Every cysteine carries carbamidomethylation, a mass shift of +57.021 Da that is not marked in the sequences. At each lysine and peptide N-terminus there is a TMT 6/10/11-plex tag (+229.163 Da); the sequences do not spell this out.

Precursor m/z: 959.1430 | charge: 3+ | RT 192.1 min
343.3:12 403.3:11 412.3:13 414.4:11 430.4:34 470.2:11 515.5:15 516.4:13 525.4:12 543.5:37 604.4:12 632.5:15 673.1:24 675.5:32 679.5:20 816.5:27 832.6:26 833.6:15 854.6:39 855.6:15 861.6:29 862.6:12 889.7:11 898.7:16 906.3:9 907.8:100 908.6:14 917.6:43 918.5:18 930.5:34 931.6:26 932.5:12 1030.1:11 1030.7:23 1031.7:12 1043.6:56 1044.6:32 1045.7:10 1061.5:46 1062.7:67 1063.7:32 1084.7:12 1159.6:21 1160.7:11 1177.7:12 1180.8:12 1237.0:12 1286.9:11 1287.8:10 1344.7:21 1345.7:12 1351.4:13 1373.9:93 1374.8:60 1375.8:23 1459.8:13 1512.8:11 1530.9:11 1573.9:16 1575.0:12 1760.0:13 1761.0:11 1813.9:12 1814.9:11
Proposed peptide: CTLAWSLPQEDGGAEITHYIVER selected as M+1 - 0.45; else CTLAWSLPQ[+0.9840]EDGGAEITHYIVER - 0.40; else other - 0.15
Either deamidation, or the instrument picked a heavier isotope.
Protein match: Titin (Ttn, A2ASS6)
Protein positions: 30946-30968
Taxon: Mus musculus
Assigned peaks (top candidate):
343.3 12 none
403.3 11 y3
412.3 13 none
414.4 11 none
430.4 34 y11^3+
470.2 11 none
515.5 15 none
516.4 13 y4
525.4 12 none
543.5 37 none
604.4 12 b3
632.5 15 none
673.1 24 y12^2+
675.5 32 b4
679.5 20 y5
816.5 27 y6
832.6 26 none
833.6 15 none
854.6 39 none
855.6 15 none
861.6 29 b5
862.6 12 b5 M+1
889.7 11 none
898.7 16 y16-H2O^2+
906.3 9 none
907.8 100 y16^2+
908.6 14 none
917.6 43 y7
918.5 18 y7 M+1
930.5 34 b6-H2O
931.6 26 none
932.5 12 none
1030.1 11 b17^2+
1030.7 23 y8
1031.7 12 y8 M+1
1043.6 56 b7-H2O
1044.6 32 b7-H2O M+1
1045.7 10 none
1061.5 46 b7
1062.7 67 none
1063.7 32 none
1084.7 12 none
1159.6 21 y9
1160.7 11 y9 M+1
1177.7 12 none
1180.8 12 none
1237.0 12 b20^2+
1286.9 11 none
1287.8 10 none
1344.7 21 y12
1345.7 12 y12 M+1
1351.4 13 none
1373.9 93 none
1374.8 60 none
1375.8 23 none
1459.8 13 y13
1512.8 11 b11-H2O
1530.9 11 b11
1573.9 16 none
1575.0 12 none
1760.0 13 none
1761.0 11 none
1813.9 12 y16
1814.9 11 y16 M+1

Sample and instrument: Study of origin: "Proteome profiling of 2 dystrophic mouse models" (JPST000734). The origin of the sample is Mus musculus. Recorded for this sample: strain: C57BL/6 background; material: tibialis anterior muscle; health: mixed: healthy and Duchenne muscular dystrophy models; time: 16 weeks of age; multiplexed genotypes: wild type, mdx, mdx52 (3 mice each). Peptides were produced with trypsin as the protease. Acquisition: CID on Q Exactive. Fragment masses are of low resolution, good to about 0.5 m/z.